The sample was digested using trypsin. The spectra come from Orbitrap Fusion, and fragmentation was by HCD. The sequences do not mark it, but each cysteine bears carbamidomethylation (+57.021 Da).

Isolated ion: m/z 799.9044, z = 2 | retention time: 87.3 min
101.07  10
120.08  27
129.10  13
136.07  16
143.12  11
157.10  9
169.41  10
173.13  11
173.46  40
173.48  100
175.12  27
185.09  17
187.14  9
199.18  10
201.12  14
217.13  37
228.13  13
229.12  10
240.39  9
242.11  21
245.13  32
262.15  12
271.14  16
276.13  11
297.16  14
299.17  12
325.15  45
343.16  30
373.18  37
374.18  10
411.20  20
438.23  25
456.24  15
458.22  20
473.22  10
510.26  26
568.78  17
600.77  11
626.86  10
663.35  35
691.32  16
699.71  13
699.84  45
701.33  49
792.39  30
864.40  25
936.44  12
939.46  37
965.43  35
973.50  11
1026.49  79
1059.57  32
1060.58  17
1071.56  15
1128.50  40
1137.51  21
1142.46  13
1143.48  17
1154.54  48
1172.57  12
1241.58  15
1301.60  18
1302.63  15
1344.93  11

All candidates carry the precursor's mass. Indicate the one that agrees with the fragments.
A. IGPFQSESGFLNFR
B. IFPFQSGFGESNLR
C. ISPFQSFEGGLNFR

Choose C, ISPFQSFEGGLNFR.

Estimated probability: 99%
Fragment matches: y1 (175.12), y6 (663.35), y7 (792.39), y8 (939.46), y9 (1026.49), y10 (1154.54), y11 (1301.60), y12++ (699.84), b2 (201.12), b8 (936.44), y10-NH3 (1137.51), y10-H2O++ (568.78), y12-NH3++ (691.32), a2 (173.13), internal GGL (228.13), internal PFQ (373.18), imm(Q) (101.07), imm(F) (120.08)